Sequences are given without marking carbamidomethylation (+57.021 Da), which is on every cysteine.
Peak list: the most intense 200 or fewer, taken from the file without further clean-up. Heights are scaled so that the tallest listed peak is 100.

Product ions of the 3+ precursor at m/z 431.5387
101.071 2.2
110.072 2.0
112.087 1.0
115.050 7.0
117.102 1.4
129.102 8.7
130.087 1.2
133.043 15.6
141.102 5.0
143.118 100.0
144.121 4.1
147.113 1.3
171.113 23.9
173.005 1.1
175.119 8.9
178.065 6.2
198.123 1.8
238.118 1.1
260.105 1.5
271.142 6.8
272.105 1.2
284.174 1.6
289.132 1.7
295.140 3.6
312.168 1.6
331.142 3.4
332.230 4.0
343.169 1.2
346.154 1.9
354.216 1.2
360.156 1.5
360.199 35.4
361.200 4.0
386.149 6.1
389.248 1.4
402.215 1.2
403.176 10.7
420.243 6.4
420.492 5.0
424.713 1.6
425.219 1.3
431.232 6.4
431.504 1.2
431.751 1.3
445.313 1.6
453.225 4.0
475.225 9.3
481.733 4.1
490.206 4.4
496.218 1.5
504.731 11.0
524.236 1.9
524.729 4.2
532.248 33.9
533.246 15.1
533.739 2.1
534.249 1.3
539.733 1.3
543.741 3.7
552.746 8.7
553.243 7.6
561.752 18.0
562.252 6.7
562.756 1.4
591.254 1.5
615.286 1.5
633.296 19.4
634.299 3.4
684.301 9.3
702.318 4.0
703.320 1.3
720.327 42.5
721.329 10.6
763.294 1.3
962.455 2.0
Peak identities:
- 101.07: imm Q
- 112.09: imm R-NH3
- 133.04: imm C(cam)
- 143.12: a(2)+
- 144.12: a(2)+ iso1
- 171.11: b(2)+
- 175.12: y(1)+
- 238.12: y(4)++
- 260.11: internal VC
- 331.14: b(3)+
- 343.17: y(3)-NH3+
- 360.20: y(3)+
- 361.20: y(3)+ iso1
- 403.18: internal CK[GG]
- 475.23: y(4)+
- 481.73: y(8)++
- 490.21: internal CK[GG]S
- 532.25: y(5)+
- 533.25: y(5)+ iso1
- 534.25: y(5)+ iso2
- 552.75: y(9)-H2O++
- 561.75: y(9)++
- 562.25: y(9)++ iso1
- 562.76: y(9)++ iso2
- 591.25: internal CK[GG]ST
- 615.29: y(6)-H2O+
- 633.30: y(6)+
- 634.30: y(6)+ iso1
- 702.32: y(7)-H2O+
- 703.32: y(7)-H2O+ iso1
- 720.33: y(7)+
- 721.33: y(7)+ iso1
- 962.46: y(8)+
Peptide matches:
  AVCK[GG]STGDGQR, confident, 99%
Precursor error: +0.3 ppm
Bonds covered: 8 of 10
Protein's organism: Mus musculus
Neutral mass: 1291.594 Da
Specificity: one end was not made by the enzyme

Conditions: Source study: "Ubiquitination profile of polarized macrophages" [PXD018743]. Sampled organism(s): Mus musculus. Conditions of this sample: material: macrophages; treatment: lipopolysaccharide; extract: K-ε-GG ubiquitin remnant peptide enrichment. Proteolysis was carried out with trypsin. MS/MS on Q Exactive, fragmentation by HCD.